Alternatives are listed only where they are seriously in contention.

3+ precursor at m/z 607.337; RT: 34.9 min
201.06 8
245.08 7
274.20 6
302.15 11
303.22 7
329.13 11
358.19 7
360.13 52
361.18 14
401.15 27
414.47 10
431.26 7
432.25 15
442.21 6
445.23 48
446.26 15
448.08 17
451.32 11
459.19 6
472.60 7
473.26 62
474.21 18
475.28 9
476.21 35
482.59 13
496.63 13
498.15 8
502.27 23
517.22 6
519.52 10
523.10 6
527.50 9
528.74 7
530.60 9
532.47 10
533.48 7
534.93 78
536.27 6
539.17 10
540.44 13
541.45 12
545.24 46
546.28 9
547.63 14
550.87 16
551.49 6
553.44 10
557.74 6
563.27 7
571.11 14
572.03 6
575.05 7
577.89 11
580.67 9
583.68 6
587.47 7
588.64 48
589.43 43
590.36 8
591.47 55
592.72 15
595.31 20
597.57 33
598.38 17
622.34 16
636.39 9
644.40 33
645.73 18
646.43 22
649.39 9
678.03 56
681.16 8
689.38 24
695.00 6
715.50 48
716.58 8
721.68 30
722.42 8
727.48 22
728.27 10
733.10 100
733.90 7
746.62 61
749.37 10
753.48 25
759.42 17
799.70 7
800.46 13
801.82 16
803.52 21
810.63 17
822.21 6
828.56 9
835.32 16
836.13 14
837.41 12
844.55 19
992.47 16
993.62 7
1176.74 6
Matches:
1. AEQHGIINELAVLERK (99%)
Modifications: none; Bond coverage: 13 of 15; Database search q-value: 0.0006; Organism: Bacillus subtilis; Residues whose order the peaks leave open: A1-E2, N8-E9
Interpreted peaks: y4 545.24; y5 +V 644.40; y6 +A 715.50; y7 +L 828.56; y9^2 +NE 536.27; y10^2 +I 592.72; y11^2 +I 649.39; y12^2 +G 678.03; y13^2 +H 746.62; y13^3 498.15; y14^2 +Q 810.63; b2 +AE 201.06; b3 +Q 329.13; b5 +HG 523.10; b6 +I 636.39; b7 +I 749.37; b9 +NE 992.47; b9^2 496.63; b10^2 +L 553.44; b11 +A 1176.74; b11^2 588.64; b13^2 +VL 695.00; b14^2 +E 759.42; b15^2 +R 837.41; y3 or b8^2 432.25; y4 M+1 546.28; y6 M+1 716.58; b9 M+1 993.62

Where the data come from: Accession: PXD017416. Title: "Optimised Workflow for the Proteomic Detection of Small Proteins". Source organism: Bacillus subtilis subsp. subtilis str. 168. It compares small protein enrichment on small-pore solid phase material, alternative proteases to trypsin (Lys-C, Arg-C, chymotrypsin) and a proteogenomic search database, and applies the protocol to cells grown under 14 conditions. Cells sonicated; optional small-protein enrichment on 8.5 nm pore styrene-divinylbenzene resin; TCEP/iodoacetamide; digestion with trypsin, Lys-C or Arg-C (RapiGest in main experiment); C18 tips; nanoLC C18 20 cm; top20 CID on Orbitrap Elite or top10 HCD on Q Exactive. Sample details: strain: 168 trp+; material: cells (intracellular proteins); extract: Lys-C digest; method: LTQ Orbitrap Elite, CID. Proteins were proteolysed with trypsin. Fragmentation was done with CID. Expect fragment mass errors of up to 0.5 m/z.